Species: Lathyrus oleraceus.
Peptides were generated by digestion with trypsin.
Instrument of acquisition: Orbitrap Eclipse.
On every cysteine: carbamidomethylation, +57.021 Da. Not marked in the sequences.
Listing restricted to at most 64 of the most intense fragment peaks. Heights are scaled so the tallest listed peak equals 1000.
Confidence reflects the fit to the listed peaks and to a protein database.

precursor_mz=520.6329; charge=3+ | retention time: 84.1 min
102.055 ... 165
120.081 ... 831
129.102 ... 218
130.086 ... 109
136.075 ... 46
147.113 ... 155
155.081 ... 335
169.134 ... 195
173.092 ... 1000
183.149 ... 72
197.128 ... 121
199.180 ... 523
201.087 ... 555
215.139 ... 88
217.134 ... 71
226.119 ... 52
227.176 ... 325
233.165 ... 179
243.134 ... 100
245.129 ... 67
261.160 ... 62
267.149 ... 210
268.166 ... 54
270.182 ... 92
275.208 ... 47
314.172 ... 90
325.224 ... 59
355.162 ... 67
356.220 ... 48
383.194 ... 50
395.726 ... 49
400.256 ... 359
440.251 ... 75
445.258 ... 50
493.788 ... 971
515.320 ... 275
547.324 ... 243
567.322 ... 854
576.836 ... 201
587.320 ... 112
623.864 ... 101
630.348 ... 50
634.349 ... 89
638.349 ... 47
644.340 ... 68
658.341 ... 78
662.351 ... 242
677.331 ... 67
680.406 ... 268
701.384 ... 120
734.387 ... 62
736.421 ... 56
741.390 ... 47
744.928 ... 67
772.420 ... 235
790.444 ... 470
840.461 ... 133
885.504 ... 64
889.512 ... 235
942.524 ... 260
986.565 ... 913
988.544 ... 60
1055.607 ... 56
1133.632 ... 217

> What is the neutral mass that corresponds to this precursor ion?
Take the m/z, subtract 1.00728, multiply what remains by 3, and you get 1558.877 Da.

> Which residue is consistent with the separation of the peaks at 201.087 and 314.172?
Gap of 113.085 observed, consistent with residue mass 113.084 for leucine or isoleucine (L/I).

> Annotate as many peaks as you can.
102.055: imm. E
120.081: imm. F
129.102: y_1-H2O+
130.086: y_1-NH3+
147.113: y_1+
155.081: PG internal
169.134: PV-CO internal
173.092: a_2+
197.128: PV internal
199.180: LI-CO internal
201.087: b_2+
215.139: EL-CO internal
217.134: FP-CO internal
227.176: LI internal
233.165: IF-CO internal
243.134: EL internal
245.129: FP internal
261.160: IF internal
314.172: b_3+
325.224: PVK internal
356.220: ELI internal
395.726: y_7++
400.256: y_4+
440.251: PVKD internal
445.258: y_8++
493.788: y_9++
547.324: y_5+
567.322: y_10++
587.320: PVKDF internal
623.864: y_11++
644.340: y_6-H2O+
662.351: y_6+
680.406: y_12++
736.421: y_13-NH3++
744.928: y_13++
790.444: y_7+
889.512: y_8+
986.565: y_9+
1133.632: y_10+

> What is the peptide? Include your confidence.
1) AELIFPVKDFPGVK (0.99)

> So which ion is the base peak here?
The ion a_2+ gives the peak at m/z 173.092; it corresponds to the first 2 residues (AE), charge 1+, minus CO.